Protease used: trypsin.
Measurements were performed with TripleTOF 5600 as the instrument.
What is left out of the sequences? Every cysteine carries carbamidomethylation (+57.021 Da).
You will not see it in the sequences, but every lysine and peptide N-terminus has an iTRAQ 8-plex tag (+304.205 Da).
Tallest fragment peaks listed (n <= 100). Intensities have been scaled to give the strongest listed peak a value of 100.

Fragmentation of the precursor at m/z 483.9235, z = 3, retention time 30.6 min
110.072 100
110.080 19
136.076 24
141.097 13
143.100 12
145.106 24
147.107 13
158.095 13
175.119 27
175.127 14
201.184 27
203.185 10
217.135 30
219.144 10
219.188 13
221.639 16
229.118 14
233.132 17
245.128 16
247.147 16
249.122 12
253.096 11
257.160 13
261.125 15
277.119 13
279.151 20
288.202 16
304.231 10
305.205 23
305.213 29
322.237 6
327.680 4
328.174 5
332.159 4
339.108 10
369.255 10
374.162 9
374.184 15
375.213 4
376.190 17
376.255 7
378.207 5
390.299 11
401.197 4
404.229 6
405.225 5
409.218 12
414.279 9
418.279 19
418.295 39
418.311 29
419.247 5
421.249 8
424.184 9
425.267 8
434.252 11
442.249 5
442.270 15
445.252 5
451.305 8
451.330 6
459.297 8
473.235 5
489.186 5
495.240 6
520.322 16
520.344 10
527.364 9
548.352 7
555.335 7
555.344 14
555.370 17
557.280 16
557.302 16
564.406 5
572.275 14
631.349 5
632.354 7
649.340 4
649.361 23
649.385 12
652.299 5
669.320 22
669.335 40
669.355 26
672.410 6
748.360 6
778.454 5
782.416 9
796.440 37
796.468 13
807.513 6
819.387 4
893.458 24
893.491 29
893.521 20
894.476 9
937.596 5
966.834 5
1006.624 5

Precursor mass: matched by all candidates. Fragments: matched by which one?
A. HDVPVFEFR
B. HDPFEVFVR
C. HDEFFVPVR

B, HDPFEVFVR.

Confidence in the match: 99%
Peak labels: 175.119 = y1, 421.249 = y3, 520.322 = y4, 649.361 = y5, 796.440 = y6, 893.491 = y7, 442.270 = b1, 221.639 = b1++, 557.302 = b2, 279.151 = b2++, 327.680 = b3++, 158.095 = y1-NH3, 257.160 = y2-NH3, 404.229 = y3-NH3, 631.349 = y5-H2O, 414.279 = a1, 473.235 = int PFEV, 110.072 = imm. H, 305.213 = cleaved tag